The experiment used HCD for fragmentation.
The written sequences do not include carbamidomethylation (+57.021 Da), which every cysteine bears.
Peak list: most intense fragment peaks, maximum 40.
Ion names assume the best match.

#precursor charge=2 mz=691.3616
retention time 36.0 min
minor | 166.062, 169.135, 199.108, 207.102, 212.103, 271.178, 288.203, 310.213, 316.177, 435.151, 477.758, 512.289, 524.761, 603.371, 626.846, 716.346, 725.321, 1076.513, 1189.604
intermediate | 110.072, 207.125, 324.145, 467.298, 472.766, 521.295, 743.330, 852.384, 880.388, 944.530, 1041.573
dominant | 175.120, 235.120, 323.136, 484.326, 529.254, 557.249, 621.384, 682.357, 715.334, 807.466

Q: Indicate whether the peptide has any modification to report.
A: None to report.

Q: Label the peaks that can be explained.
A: 110.072 H immonium, 175.120 y1, 199.108 a2, 207.125 int(PH-CO), 212.103 int(PN), 235.120 int(PH), 271.178 y2-NH3, 288.203 y2, 310.213 int(PVL), 323.136 b3-H2O, 324.145 int(HW), 467.298 y4-NH3, 472.766 y7++, 484.326 y4, 521.295 y8++, 557.249 b5-H2O, 621.384 y5, 626.846 y10++, 682.357 parent-H2O++, 743.330 b6-H2O, 807.466 y6, 880.388 b7-H2O, 944.530 y7, 1041.573 y8, 1076.513 b9-H2O, 1189.604 b10-H2O

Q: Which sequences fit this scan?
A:
  EPNPHWHPVLR [0.99]

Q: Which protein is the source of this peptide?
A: Alpha-ketoglutarate-dependent dioxygenase alkB homolog 3 (ALKBH3, Q96Q83), residues 149 to 159.